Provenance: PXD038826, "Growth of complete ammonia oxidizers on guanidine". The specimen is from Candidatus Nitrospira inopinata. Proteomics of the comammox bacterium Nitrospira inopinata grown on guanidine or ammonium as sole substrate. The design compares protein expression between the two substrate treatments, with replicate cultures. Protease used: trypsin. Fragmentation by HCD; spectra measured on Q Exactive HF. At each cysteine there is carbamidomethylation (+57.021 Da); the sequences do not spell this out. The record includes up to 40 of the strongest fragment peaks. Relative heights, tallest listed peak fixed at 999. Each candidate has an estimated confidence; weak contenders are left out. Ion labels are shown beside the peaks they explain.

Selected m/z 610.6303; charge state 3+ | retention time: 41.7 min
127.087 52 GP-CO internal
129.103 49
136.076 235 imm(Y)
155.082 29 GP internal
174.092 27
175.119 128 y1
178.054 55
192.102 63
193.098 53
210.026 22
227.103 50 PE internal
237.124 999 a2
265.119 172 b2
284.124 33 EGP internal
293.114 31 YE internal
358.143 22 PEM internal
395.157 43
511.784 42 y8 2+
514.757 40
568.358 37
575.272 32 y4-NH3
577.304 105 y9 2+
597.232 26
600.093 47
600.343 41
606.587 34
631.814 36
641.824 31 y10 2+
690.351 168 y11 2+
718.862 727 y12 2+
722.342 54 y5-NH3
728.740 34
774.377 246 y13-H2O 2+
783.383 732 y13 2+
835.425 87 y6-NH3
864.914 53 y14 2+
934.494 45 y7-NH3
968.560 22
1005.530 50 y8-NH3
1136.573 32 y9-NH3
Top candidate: TYEGPEMAVLFTCRR
Assignment confidence: 99%
Chemical formula: C79H124N22O24S2
Calculated monoisotopic mass: 1828.8600 Da
Error: +4.9 ppm
Intensity explained: 87%
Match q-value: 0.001
Protein: Putative Peptidase M (NITINOP_1162, A0A0S4KS37)
Order not shown by the fragments: A8-R14